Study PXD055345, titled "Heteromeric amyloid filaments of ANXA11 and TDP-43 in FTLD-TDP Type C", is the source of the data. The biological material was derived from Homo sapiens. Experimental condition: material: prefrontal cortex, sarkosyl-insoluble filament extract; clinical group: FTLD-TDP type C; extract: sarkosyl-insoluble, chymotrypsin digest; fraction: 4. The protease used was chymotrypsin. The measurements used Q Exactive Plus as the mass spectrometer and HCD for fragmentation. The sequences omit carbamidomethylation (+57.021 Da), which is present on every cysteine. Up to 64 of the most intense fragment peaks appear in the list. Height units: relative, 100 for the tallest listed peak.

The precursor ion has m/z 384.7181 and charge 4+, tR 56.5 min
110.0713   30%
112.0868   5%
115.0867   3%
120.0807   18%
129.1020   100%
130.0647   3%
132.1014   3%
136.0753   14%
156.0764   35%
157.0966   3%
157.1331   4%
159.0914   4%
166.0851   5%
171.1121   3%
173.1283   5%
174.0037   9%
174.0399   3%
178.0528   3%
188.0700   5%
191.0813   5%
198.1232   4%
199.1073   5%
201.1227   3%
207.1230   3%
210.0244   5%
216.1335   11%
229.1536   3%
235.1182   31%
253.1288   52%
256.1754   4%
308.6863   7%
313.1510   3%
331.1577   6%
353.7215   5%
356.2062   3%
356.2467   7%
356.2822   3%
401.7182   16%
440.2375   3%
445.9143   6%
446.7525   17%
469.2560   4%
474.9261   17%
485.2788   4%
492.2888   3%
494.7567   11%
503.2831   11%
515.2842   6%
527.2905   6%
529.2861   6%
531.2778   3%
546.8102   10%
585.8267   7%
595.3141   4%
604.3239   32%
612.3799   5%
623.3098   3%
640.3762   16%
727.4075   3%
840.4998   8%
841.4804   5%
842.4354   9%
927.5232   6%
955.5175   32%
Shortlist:
#1 ISKDSLADRALLPH (99%)
Formula: C67H114N20O21; Calculated monoisotopic mass: 1534.8467 Da; Matched intensity: 43%; Bond coverage: 11 of 13; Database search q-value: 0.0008; Protein: Heterogeneous nuclear ribonucleoprotein U-like protein 2 (HNRNPUL2, Q1KMD3); Protein positions: 389-402; Neutral mass: 1534.843 Da; Peptide ends: one end was not made by the enzyme; Order not shown by the fragments: A7-D8, R9-A10
What each peak is: y1 at 156.0764; y2 at 253.1288; y6++ at 353.7215; y8++ at 446.7525; y10++ at 546.8102; y11++ at 604.3239; y12+++ at 445.9143; y13+++ at 474.9261; b2 at 201.1227; b5 at 531.2778; b10++ at 529.2861; b11++ at 585.8267; y2-H2O at 235.1182; y11-H2O++ at 595.3141; a2 at 173.1283; a5 at 503.2831; int(SKD-H2O) at 313.1510; int(SKD) at 331.1577; imm. H at 110.0713; imm. R-NH3 at 112.0868